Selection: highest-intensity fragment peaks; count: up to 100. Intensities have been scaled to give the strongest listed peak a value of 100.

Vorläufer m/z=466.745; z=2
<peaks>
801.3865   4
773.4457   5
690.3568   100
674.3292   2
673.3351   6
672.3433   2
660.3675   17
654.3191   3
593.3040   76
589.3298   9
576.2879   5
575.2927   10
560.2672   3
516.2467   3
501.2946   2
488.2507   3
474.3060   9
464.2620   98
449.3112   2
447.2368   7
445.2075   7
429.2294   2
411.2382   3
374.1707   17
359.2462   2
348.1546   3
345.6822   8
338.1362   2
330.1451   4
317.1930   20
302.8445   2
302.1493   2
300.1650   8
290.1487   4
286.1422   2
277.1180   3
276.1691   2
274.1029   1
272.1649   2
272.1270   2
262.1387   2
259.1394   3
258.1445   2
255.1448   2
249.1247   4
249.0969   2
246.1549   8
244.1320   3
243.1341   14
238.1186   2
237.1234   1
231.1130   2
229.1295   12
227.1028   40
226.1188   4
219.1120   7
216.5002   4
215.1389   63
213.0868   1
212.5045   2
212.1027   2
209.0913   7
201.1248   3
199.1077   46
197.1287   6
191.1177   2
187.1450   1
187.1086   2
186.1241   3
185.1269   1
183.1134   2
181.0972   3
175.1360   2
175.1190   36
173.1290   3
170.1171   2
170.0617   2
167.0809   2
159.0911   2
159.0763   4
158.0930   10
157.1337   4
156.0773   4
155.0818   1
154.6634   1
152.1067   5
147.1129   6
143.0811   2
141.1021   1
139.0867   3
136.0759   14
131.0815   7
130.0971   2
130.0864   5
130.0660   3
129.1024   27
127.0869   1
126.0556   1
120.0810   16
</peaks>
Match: LEPEFAAR
Est. probability: 99%
PTMs: none | Chemical formula: C42H65N11O13 | Theoretical neutral mass: 931.4763 Da | Explained intensity: 73% | Bond coverage: 6 of 7 | Precursor neutral mass: 931.475 Da
Peak annotations: 120.08 = imm. F, 143.08 = internal AA, 158.09 = y_1-NH3+, 175.12 = y_1+, 191.12 = internal FA-CO, 199.11 = internal EP-CO, 209.09 = internal EP-H2O, 215.14 = a_2+, 219.11 = internal FA, 227.10 = internal EP, 229.13 = y_2-NH3+, 243.13 = b_2+, 246.15 = y_2+, 249.12 = internal EF-CO, 277.12 = internal EF, 290.15 = internal FAA, 300.17 = y_3-NH3+, 317.19 = y_3+, 330.15 = internal EFA-H2O, 345.68 = y_6++, 348.15 = internal EFA, 374.17 = internal PEF, 445.21 = internal PEFA, 447.24 = y_4-NH3+, 464.26 = y_4+, 516.25 = internal PEFAA, 575.29 = y_5-H2O+, 593.30 = y_5+, 672.34 = y_6-H2O+, 673.34 = y_6-NH3+, 690.36 = y_6+, 801.39 = y_7-H2O+

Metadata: Conditions of this sample: material: conidial surface peptides (trypsin shaving); medium: potato dextrose agar. The protein sample was treated with trypsin for digestion. Analysis was carried out on Q Exactive HF.